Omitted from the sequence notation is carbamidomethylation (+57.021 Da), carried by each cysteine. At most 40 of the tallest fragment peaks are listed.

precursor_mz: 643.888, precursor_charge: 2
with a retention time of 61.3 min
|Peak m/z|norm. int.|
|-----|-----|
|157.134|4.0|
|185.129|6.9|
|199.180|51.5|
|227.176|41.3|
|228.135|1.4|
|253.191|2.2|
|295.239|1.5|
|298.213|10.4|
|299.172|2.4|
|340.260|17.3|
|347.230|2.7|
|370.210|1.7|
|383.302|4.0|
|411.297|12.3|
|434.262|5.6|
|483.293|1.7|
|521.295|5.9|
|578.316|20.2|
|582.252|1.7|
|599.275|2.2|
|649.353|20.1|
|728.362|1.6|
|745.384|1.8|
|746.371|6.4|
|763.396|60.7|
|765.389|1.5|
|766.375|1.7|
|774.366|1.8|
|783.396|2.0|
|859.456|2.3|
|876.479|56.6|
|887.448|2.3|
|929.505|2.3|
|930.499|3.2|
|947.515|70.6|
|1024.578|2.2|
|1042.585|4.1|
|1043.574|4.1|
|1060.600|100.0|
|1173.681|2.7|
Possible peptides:
1. LILAINAGSSSLK: 0.99
Elemental formula: C57H103N15O18 | Monoisotopic mass: 1285.7606 Da | Share of listed intensity explained: 96% | Bond coverage: 10 of 12 | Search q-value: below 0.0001 | Protein match: Acetate kinase (ackA, Q931P6) | Position in protein: 4-16 | Measured neutral mass: 1285.761 Da | Stretches of unproven order: S11-K13
Fragment ions: 1060.600 -> y11 | 947.515 -> y10 | 763.396 -> y8 | 876.479 -> y9 | 199.180 -> a2 | 227.176 -> b2 | 578.316 -> y6 | 649.353 -> y7 | 340.260 -> b3 | 411.297 -> b4 | 298.213 -> int ILA | 185.129 -> int LA | 746.371 -> y8-NH3 | 521.295 -> y5 | 434.262 -> y4 | 1043.574 -> y11-NH3 | 1042.585 -> y11-H2O | 157.134 -> int LA-CO | 383.302 -> a4 | 930.499 -> y10-NH3 | 347.230 -> y3 | 1173.681 -> y12 | 299.172 -> int AIN | 859.456 -> y9-NH3 | 929.505 -> y10-H2O | 745.384 -> y8-H2O | 370.210 -> int AINA | 228.135 -> int IN

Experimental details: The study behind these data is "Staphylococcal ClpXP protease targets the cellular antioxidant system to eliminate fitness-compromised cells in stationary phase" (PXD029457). The biological source of the sample is Staphylococcus aureus. 100 µg protein reduced (DTT), alkylated (iodoacetamide), trypsin digested, C18 cleaned; 500 ng on 50 cm PepMap C18 nanoLC, 155 min gradient; Orbitrap Fusion Lumos DDA, HCD, MS1 120k, MS2 30k. Digested with trypsin. Data acquired on Orbitrap Fusion Lumos.